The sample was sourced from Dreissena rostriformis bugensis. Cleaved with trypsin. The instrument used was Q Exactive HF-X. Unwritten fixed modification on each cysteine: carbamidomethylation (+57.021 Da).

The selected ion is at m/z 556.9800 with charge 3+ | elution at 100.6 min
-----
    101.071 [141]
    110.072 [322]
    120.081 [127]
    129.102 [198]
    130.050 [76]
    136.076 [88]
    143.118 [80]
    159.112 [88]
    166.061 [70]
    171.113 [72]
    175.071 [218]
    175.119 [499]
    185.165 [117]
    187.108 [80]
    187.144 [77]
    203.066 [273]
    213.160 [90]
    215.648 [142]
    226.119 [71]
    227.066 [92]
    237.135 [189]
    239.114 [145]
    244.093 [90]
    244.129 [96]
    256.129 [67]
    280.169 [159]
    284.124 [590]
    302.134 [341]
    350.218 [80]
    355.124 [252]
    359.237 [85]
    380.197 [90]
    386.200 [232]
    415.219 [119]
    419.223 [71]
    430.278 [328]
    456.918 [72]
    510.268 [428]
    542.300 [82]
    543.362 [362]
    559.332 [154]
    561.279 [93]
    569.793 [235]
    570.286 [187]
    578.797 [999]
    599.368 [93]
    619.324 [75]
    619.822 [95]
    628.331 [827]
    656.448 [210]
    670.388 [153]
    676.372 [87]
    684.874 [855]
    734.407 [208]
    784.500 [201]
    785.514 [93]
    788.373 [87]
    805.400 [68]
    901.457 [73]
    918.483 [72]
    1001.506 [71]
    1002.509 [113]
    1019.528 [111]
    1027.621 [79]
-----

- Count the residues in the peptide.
  A total of 15 residues.

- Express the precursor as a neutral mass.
  Mass (neutral) 1667.918 Da, computed as (m/z − 1.00728) × 3.

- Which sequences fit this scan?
  EDQVAVDKQILAAIR, probability 99%

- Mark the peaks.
  101.07 = Imm-Q, 175.12 = y1, 227.07 = b2-H2O, 355.12 = b3-H2O, 359.24 = y3, 430.28 = y4, 543.36 = y5, 599.37 = y11++, 656.45 = y6, 784.50 = y7, 1027.62 = y9